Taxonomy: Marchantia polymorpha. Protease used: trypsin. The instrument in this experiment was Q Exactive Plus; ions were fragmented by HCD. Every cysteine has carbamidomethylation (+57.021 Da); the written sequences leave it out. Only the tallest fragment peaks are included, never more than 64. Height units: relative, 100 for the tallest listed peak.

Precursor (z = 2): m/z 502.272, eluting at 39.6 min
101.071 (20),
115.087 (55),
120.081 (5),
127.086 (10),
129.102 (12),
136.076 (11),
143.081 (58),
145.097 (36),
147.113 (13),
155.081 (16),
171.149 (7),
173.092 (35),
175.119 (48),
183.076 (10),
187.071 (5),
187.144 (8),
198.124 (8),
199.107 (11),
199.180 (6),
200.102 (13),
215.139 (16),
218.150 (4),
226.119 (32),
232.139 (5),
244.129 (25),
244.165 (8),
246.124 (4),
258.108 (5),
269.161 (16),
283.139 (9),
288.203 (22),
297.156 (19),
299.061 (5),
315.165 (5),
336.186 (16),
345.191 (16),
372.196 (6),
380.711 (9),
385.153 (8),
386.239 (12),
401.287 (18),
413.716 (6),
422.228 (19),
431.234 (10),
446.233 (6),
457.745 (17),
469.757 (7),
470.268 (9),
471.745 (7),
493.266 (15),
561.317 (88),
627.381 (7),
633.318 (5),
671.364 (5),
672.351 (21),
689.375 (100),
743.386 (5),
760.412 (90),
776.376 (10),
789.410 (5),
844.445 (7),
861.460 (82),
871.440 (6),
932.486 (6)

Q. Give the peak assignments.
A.
ion	m/z
y1 +R	175.119
y2 +L	288.203
y3 +L	401.287
y4 +C	561.317
y5 +Q	689.375
y5^2	345.191
y6 +A	760.412
y6^2	380.711
y7 +T	861.460
y7^2	431.234
b2 +AA	143.081
b3 +T	244.129
b4 +A	315.165
y5-NH3	672.351
y6-NH3	743.386
y6-NH3^2	372.196
y7-H2O^2	422.228
y8-H2O^2	457.745
b3-H2O	226.119
b4-H2O	297.156
a2	115.087
parent-H2O^2	493.266
internal AT-CO	145.097
internal AT-H2O	155.081
internal AT	173.092
internal AQ	200.102
immonium Q	101.071

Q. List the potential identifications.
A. AATAQCLLR (prob. 99%)

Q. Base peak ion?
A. The ion observed at m/z 689.375 is y5. It represents the last 5 residues (QCLLR), charge 1+.

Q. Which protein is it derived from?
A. Probable quinone oxidoreductase (AXG93_291s1070, A0A176VJ64), residues 189 to 197.

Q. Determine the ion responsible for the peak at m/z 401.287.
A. Peak m/z 401.287 -> y3: the last 3 residues (LLR), charge 1+.

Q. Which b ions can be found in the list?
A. b2, b3 and b4.